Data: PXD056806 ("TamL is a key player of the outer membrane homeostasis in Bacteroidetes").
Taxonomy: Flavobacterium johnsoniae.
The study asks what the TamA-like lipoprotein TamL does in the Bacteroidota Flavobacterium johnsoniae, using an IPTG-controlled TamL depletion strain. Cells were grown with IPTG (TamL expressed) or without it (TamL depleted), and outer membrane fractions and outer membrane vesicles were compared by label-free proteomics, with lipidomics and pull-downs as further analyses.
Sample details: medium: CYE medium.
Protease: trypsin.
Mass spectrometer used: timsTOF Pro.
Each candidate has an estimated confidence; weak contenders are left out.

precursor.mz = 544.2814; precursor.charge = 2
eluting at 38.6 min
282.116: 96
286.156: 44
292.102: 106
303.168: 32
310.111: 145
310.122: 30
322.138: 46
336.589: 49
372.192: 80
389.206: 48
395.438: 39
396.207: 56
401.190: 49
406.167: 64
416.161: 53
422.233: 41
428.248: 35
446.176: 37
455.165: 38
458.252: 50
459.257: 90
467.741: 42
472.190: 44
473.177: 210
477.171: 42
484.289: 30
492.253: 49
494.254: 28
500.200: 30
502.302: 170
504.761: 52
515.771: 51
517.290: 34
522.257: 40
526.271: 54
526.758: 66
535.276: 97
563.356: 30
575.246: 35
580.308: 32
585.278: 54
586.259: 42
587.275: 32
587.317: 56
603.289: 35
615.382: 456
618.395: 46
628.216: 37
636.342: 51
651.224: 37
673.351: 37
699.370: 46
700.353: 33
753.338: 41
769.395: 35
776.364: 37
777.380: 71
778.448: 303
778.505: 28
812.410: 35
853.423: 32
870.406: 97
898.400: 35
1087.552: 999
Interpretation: GDHYLLNGAK
Assignment confidence: 0.99
Modified residues: none; Chemical formula: C48H74N14O15; Precursor mass error: +2.2 ppm; Matched intensity: 58%; Bond coverage: 6 of 9; Measured neutral mass: 1086.548 Da; Cleavage: one end was not made by the enzyme; Order taken from the database: L6-G8, A9-K10
Assignments:
m/z 282.12: a3
m/z 292.10: b3-H2O
m/z 310.11: b3
m/z 372.19: y4-NH3
m/z 455.17: b4-H2O
m/z 458.25: y8++
m/z 473.18: b4
m/z 502.30: y5
m/z 515.77: y9++
m/z 535.28: prec-H2O++
m/z 586.26: b5
m/z 615.38: y6
m/z 778.45: y7
m/z 870.41: b8
m/z 1087.55: prec